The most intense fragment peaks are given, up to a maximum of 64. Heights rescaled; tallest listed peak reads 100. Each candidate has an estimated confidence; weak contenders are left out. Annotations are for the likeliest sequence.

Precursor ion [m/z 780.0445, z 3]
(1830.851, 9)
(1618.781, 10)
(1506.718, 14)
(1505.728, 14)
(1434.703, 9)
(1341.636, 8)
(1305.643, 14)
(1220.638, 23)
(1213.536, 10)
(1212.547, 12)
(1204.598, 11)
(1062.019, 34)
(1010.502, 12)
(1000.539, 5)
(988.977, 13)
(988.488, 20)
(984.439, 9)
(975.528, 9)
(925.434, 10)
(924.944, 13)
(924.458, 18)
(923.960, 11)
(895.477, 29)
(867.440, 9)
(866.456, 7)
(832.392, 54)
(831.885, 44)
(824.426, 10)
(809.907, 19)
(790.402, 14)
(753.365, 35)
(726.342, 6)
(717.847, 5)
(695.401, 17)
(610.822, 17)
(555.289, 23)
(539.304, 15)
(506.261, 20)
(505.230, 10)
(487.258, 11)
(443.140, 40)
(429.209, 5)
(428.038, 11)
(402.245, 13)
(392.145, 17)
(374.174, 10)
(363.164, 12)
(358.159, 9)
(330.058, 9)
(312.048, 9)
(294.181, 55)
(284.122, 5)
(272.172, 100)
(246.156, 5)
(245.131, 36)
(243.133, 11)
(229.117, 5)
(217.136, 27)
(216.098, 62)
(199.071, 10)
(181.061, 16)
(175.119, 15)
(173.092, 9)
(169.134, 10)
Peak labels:
y2	294.181
y4	506.261
y8	975.528
y11	1204.598
y12	1305.643
y13	1434.703
y13²⁺	717.847
y14	1505.728
y14²⁺	753.365
y15²⁺	809.907
y16²⁺	866.456
y17²⁺	923.960
y18²⁺	988.488
y19²⁺	1062.019
b2	216.098
b3	363.164
b2-NH3	199.071
internal EDL	358.159
internal FED	392.145
internal FEDL	505.230
y17²⁺+i	924.458
y14+i	1506.718
Matches:
#1 SQFEDLIAETGGDAERIPDFK (firm)
Formula: C102H156N26O37; Monoisotopic mass: 2337.1125 Da; Species: Caulobacter vibrioides; Order taken from the database: S1-Q2, G11-D13, A14-I17, P18-D19, F20-K21

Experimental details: The sample was obtained from Caulobacter vibrioides NA1000. The study examines three hipBA toxin-antitoxin modules in Caulobacter crescentus and their role in antibiotic persistence and phosphorylation of aminoacyl-tRNA synthetases. These runs are an initial phosphoproteome of unstressed wild-type NA1000 in exponential growth, analysed as strong cation exchange fractions enriched for phosphopeptides. Experimental condition: strain: NA1000; material: cells; genotype: wild type; time: exponential phase; medium: PYE; extract: SCX fraction, IMAC phosphopeptide enrichment. The sample was digested using trypsin. Spectra were acquired by HCD fragmentation; the instrument was Q Exactive.